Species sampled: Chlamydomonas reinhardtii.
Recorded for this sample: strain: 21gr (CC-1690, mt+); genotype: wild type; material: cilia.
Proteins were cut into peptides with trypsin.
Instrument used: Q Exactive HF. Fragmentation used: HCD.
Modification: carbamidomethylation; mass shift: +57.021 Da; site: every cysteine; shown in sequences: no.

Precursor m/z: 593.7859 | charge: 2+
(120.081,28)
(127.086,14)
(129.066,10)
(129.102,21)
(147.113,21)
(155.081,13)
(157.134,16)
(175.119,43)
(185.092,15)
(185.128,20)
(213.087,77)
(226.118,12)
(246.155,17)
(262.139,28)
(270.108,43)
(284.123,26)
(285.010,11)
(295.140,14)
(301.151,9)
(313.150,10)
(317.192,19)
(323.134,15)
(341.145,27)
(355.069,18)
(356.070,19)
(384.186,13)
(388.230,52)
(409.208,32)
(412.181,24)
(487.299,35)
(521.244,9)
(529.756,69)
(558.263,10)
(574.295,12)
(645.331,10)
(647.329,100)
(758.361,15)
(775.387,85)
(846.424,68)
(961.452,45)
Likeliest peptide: AGPDAQCVAAAR (very strong)
PTMs: only the fixed ones
Share of listed intensity explained: 77%
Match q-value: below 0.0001
Labelled peaks: {"int. GP-28": 127.086, "b2": 129.066, "int. GP": 155.081, "y1": 175.119, "int. PD-28": 185.092, "int. PD": 213.087, "b3": 226.118, "y2": 246.155, "int. GPD": 270.108, "int. PDA": 284.123, "a4": 313.150, "y3": 317.192, "b4-18": 323.134, "b4": 341.145, "a5": 384.186, "y4": 388.230, "b5": 412.181, "y5": 487.299, "y10-17^2": 521.244, "y10^2": 529.756, "y11^2": 558.263, "y6": 647.329, "y7-17": 758.361, "y7": 775.387, "y8": 846.424, "y9": 961.452}